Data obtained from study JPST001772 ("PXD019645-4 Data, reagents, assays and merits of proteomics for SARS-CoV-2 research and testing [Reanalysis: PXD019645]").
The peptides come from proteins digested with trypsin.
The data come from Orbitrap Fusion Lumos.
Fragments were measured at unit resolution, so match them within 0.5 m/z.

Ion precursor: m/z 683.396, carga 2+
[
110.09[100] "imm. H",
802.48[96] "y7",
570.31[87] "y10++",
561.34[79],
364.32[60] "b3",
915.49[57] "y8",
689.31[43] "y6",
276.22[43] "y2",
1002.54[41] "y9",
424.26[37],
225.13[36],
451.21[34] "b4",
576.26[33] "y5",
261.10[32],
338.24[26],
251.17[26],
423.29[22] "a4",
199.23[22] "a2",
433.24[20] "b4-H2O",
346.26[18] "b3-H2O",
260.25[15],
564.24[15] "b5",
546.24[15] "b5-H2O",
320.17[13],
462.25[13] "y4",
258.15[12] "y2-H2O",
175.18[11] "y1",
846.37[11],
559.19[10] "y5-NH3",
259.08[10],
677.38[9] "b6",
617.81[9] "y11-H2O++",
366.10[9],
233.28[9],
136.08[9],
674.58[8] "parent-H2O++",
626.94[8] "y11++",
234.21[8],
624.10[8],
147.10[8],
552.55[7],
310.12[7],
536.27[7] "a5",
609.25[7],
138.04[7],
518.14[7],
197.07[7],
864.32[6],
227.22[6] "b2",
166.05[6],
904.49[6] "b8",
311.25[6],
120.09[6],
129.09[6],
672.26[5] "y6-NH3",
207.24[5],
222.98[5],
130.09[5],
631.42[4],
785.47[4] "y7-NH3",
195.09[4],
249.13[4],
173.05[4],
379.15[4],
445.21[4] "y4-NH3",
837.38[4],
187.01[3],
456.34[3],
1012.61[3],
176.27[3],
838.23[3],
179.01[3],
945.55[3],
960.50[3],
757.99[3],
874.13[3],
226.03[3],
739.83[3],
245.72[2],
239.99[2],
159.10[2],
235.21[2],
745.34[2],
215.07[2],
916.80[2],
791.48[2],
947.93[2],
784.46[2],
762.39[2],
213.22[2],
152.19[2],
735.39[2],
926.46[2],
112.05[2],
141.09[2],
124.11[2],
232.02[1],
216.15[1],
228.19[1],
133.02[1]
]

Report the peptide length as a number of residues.
The peptide is 12 residues long.

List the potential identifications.
ILHSILLNGETR - 99%

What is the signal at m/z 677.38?
The ion b6 accounts for m/z 677.38: the first 6 residues (ILHSIL), charge 1+.

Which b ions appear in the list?
b2, b3, b4, b5, b6 and b8.

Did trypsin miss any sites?
No.